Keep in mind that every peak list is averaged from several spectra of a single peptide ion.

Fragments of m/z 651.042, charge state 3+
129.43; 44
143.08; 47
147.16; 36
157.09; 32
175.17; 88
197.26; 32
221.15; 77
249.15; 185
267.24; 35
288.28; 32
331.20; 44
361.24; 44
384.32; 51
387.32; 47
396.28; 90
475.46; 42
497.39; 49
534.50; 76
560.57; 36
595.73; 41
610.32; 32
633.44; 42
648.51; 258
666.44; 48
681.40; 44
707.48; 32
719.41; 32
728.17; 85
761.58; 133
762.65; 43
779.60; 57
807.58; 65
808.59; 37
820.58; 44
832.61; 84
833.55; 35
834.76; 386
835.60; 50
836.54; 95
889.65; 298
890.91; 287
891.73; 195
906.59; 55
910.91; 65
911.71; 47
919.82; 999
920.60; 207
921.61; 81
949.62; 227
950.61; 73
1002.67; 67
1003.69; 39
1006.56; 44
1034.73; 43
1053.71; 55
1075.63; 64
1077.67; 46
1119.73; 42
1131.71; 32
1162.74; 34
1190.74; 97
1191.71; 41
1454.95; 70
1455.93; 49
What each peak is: 175.17: y1 | 288.28: y2 | 387.32: y3 | 534.50: y4 | 648.51: y5 | 761.58: y6 | 832.61: y7 | 889.65: y8 | 1002.67: y9 | 1131.71: y10 | 1454.95: y13 | 728.17: y13(2+) | 834.76: y15(2+) | 890.91: y16(2+) | 919.82: y17(2+) | 497.39: b5 | 249.15: b5(2+) | 820.58: b8 | 949.62: b9 | 475.46: b9(2+) | 1119.73: b11 | 560.57: b11(2+) | 1190.74: b12 | 762.65: y6 M+1 | 833.55: y7 M+1 | 950.61: b9 M+1 | 1003.69: y9 M+1 | 1191.71: b12 M+1 | 1455.93: y13 M+1
Call: IGIGRPPEELGAINFVLR, confident
Monoisotopic mass: 1950.1051 Da; Explained intensity: 66%; Stretches of unproven order: G4-R5, P6-E8

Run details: Sampled organism(s): Zea mays. The technique used to fragment the peptides was HCD. Expect fragment mass errors of up to 0.5 m/z.